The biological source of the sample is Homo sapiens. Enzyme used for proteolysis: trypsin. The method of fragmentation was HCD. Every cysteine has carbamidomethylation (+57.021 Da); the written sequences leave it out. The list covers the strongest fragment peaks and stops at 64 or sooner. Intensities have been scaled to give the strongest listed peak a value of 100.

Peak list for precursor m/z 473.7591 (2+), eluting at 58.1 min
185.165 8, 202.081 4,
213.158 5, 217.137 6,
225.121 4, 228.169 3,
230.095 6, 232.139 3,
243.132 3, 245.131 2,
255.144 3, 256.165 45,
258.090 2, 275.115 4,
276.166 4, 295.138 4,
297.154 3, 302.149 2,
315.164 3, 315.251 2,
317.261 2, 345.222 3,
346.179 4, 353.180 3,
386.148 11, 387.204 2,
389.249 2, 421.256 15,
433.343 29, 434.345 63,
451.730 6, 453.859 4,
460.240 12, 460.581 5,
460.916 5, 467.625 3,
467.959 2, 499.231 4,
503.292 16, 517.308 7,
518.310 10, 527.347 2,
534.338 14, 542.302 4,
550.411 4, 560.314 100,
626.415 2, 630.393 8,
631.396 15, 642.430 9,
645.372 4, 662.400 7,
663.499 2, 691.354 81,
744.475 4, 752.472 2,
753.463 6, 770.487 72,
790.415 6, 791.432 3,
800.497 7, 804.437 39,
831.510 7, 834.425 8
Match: (carb)-VLMGGTLGR - very strong
PTMs: carbamylation on the N-terminus
Calculated mass: 945.5066 Da
Intensity explained: 42%
Protein match: Epithelial splicing regulatory protein 2 (ESRP2, Q9H6T0)
Organism: Homo sapiens
Precursor neutral mass: 945.504 Da
Order taken from the database: G5-T6, G8-R9
Fragment ions: {"y6": 560.314, "y7": 691.354, "b2": 256.165, "y8": 804.437, "y5": 503.292, "LM-CO internal": 217.137, "y7++": 346.179, "y6-H2O": 542.302, "y3": 345.222, "a2": 228.169, "y2": 232.139, "b3": 387.204, "LM internal": 245.131}